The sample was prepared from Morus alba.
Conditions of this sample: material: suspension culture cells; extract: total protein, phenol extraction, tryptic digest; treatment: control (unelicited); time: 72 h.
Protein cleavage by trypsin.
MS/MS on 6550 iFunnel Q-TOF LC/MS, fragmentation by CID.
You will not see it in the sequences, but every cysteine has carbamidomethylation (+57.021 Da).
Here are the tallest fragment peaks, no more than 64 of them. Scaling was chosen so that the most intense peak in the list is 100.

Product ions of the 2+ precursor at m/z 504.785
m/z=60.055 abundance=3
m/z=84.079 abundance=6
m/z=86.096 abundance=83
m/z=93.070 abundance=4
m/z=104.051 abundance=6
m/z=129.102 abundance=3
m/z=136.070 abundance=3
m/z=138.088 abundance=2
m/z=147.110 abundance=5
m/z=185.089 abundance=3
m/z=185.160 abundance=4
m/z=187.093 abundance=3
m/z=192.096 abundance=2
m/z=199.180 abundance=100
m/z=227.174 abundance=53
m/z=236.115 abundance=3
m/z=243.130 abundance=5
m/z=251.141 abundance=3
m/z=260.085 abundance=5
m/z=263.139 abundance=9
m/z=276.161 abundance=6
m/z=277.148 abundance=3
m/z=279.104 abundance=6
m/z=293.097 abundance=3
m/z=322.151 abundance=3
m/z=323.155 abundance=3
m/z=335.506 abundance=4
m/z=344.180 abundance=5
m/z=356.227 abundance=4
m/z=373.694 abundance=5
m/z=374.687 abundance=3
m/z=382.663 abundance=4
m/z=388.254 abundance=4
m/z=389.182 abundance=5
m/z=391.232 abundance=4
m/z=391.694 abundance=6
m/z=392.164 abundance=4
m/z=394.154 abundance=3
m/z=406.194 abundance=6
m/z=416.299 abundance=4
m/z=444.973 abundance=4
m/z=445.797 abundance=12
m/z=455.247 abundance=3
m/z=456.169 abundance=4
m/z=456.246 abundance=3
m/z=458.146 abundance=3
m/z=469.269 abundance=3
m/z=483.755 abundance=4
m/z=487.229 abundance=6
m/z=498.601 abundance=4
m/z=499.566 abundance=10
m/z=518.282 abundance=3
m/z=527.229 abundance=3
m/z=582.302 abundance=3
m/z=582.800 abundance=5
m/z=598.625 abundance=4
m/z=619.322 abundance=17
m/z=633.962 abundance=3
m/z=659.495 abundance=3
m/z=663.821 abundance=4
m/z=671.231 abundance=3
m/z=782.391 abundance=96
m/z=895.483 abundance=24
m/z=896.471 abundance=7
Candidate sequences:
  ILYTELEK 0.98
Elemental formula: C47H77N9O15
Calculated monoisotopic mass: 1007.5539 Da
Explained intensity: 66%
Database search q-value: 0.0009
From protein: Putative aldo-keto reductase 1 (L484_024588, W9RQW4)
Position in protein: 249-256
Annotation: {"147.110": "y(1)", "276.161": "y(2)", "518.282": "y(4)", "619.322": "y(5)", "782.391": "y(6)", "391.694": "y(6)^2", "895.483": "y(7)", "227.174": "b(2)", "129.102": "y(1)-H2O", "199.180": "a(2)", "344.180": "TEL internal", "84.079": "imm(K-NH3)", "86.096": "imm(L/I)"}